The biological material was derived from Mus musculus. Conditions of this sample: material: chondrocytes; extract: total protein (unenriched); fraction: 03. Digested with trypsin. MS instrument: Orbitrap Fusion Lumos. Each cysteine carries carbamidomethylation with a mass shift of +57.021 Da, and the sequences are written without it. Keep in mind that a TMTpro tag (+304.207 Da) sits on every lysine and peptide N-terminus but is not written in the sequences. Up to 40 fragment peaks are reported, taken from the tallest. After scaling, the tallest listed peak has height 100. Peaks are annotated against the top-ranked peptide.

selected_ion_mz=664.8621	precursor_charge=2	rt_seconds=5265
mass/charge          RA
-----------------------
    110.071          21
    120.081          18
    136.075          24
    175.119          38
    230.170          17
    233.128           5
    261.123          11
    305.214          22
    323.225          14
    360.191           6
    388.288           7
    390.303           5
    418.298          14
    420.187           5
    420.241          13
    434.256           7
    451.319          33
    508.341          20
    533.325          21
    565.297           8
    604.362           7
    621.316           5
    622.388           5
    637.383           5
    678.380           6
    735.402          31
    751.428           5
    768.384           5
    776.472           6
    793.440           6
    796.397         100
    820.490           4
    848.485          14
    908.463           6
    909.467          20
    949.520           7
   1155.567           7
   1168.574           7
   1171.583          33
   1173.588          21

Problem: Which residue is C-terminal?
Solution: Arginine, written R.

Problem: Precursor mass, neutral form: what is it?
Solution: From (m/z − 1.00728) × 2 we get 1327.710 Da.

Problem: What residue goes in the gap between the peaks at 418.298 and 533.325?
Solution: The peaks are 115.027 apart, matching aspartate (D) with residue mass 115.027.

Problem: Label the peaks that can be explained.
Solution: 120.081 imm(F) | 136.075 imm(Y) | 175.119 y1+ | 305.214 intact tag | 360.191 internal PYV | 390.303 a1+ | 418.298 b1+ | 420.187 y3-NH3+ | 533.325 b2+ | 793.440 b4+ | 796.397 y6+

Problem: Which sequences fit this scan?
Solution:
1. IDPYVFDR [90%]

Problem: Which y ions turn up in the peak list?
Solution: y1 and y6.

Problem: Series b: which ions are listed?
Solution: b1, b2 and b4.

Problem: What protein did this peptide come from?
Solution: Cytosolic phospholipase A2 (Pla2g4a, P47713), residues 606 to 613.

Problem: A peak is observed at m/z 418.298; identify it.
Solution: Identity of m/z 418.298: b1+ - the first residue (I), charge 1+.